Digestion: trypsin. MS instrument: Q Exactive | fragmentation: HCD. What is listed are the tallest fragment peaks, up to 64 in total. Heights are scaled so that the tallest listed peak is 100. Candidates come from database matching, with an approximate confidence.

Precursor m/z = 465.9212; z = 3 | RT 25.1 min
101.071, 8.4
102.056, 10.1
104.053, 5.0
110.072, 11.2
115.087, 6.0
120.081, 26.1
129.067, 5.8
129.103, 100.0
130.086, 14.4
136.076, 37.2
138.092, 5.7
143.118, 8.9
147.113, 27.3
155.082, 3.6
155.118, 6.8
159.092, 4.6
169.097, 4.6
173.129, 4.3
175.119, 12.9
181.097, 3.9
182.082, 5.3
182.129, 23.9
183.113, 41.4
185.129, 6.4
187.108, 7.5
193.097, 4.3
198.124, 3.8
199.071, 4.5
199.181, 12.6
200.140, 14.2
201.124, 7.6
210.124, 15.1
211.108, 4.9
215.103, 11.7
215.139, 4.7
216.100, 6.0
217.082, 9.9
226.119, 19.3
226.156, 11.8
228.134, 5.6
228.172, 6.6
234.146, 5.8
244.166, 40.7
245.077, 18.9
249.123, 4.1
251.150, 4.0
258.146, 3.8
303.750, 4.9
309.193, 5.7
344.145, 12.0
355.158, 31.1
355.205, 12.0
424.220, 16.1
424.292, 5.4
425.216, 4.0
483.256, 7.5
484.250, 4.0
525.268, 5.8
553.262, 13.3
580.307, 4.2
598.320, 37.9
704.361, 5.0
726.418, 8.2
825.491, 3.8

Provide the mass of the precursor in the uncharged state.
Computed: 1394.742 Da. Method: (m/z − 1.00728) × 3.

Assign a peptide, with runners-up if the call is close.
{"QVVDEVKPQEPK": "99%"}

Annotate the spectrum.
  101.071 a(1)
  102.056 immonium E
  129.103 y(1)-H2O
  130.086 y(1)-NH3
  147.113 y(1)
  187.108 y(3) 2+
  200.140 a(2)
  210.124 b(2)-H2O
  211.108 b(2)-NH3
  226.156 y(2)-H2O
  228.134 b(2)
  244.166 y(2)
  309.193 b(3)-H2O
  344.145 int(VDE)
  424.220 b(4)-H2O
  483.256 y(4)-H2O
  553.262 b(5)-H2O
  580.307 y(5)-H2O
  598.320 y(5)
  726.418 y(6)
  825.491 y(7)

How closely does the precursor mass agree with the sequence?
The error is +0.9 ppm relative to the theoretical m/z of 465.9208.

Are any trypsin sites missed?
There are none.

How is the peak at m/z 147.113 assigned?
m/z 147.113: y(1), the last residue (K), charge 1+.

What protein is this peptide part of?
Protein bangles and beads (bnb, P29746), residues 176 to 187.